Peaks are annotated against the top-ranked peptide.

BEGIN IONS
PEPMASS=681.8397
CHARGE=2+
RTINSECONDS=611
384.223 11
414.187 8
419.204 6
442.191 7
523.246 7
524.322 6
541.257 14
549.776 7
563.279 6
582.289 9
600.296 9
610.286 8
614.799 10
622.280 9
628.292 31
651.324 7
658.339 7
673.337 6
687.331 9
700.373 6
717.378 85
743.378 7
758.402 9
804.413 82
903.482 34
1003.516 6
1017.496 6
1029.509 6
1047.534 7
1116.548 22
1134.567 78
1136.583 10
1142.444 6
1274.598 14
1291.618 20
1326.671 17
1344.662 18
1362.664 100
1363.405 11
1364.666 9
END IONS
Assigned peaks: 717.38 (y_7) | 804.41 (y_8) | 903.48 (y_9) | 1047.53 (y_11) | 1134.57 (y_12) | 1116.55 (b_12) | 442.19 (b_5-H2O) | 541.26 (b_6-H2O) | 628.29 (b_7-H2O) | 549.78 (b_12-H2O 2+) | 673.34 (parent-NH3 2+) | 384.22 (int(PGTK)) | 600.30 (int(PGTKSE))
Putative peptide: EVSGSVSPGTKSEV - 99%
Modifications: none; Precursor error: -1.9 ppm; Explained intensity: 54%; Cleavages seen: 6 of 13; Residues whose order the peaks leave open: E1-V2, G4-S5, P8-S12, E13-V14

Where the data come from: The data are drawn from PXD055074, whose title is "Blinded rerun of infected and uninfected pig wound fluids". Species of origin: Sus scrofa domesticus. Conditions of this sample: material: wound fluid from dressing; time: 24 hours post infection (day 1); extract: endogenous peptides (30 kDa filtrate). The digesting enzyme was trypsin. The mass spectrometer was timsTOF HT.